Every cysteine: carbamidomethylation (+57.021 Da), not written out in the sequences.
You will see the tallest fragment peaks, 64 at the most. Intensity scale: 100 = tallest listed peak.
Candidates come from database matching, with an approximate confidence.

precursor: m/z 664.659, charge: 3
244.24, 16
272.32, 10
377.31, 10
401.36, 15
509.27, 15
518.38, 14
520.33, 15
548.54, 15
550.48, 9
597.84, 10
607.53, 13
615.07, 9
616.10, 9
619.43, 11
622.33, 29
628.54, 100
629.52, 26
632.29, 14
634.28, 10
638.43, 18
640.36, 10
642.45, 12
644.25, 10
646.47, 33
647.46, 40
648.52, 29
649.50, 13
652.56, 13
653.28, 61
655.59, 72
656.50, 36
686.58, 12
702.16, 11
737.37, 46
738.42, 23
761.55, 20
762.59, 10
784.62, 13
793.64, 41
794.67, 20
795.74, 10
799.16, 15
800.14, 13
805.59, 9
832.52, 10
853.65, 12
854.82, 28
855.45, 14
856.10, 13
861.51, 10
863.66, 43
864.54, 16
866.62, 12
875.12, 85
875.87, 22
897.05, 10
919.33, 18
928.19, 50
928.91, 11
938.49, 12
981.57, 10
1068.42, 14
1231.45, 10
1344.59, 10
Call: HEQNIDCGGGYIKLYPK [0.99]
Chemical formula: C88H134N24O27S; Calculated monoisotopic mass: 1990.9571 Da; Matched intensity: 43%; Bonds covered: 13 of 16; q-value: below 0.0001; Residues the ladder does not order: Q3-N4, P16-K17
Peak labels: 244.24 y2+ | 509.27 b4+ | 520.33 y4+ | 548.54 y10++ | 607.53 b11-H2O++ | 622.33 b5+ | 628.54 y11++ | 737.37 b6+ | 738.42 b6+ 13C | 761.55 y6+ | 762.59 y6+ 13C | 784.62 b14-H2O++ | 793.64 b14++ | 863.66 y15++ | 875.12 b15++ | 928.19 y16++ | 981.57 y8+ | 1068.42 b10+ | 1231.45 b11+ | 1344.59 b12+

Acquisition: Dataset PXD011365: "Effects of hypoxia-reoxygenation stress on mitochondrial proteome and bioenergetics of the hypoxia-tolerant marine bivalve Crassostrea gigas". Sample species: Magallana gigas. Experimental condition: material: gill mitochondria; extract: phosphoprotein-enriched mitochondrial proteins. The digesting enzyme was trypsin. Low-resolution MS/MS; allow 0.5 m/z on fragment masses.